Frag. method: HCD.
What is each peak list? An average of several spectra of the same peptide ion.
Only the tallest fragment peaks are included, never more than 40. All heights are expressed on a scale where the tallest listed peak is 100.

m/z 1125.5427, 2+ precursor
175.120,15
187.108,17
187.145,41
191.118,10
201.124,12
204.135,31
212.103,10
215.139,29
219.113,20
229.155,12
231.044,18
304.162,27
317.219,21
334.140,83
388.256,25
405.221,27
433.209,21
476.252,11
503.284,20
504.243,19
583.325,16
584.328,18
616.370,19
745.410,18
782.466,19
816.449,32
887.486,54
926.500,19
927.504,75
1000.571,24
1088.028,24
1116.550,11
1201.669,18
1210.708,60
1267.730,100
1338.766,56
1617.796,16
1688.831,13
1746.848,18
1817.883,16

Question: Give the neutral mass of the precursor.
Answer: 2249.071 Da, which is the difference m/z − 1.00728 multiplied by 2.

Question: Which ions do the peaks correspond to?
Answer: 1267.730 is y13; 334.140 is b3; 1210.708 is y12; 1338.766 is y14; 887.486 is y9; 816.449 is y8; 204.135 is y2; 405.221 is a4; 388.256 is y4; 1000.571 is y10; 317.219 is y3; 433.209 is b4; 219.113 is b2; 503.284 is y5; 616.370 is y6; 504.243 is b5; 745.410 is y7; 1746.848 is y15; 187.108 is y2-NH3; 1817.883 is y16; 1116.550 is precursor-H2O(2+); 476.252 is a5; 191.118 is a2

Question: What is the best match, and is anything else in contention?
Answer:
1) FADVAC[Glutathione]AGPLLAAELDALGK (almost certain)

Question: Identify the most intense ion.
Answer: The peak at m/z 1267.730 belongs to y13, i.e. the last 13 residues (GPLLAAELDALGK), charge 1+.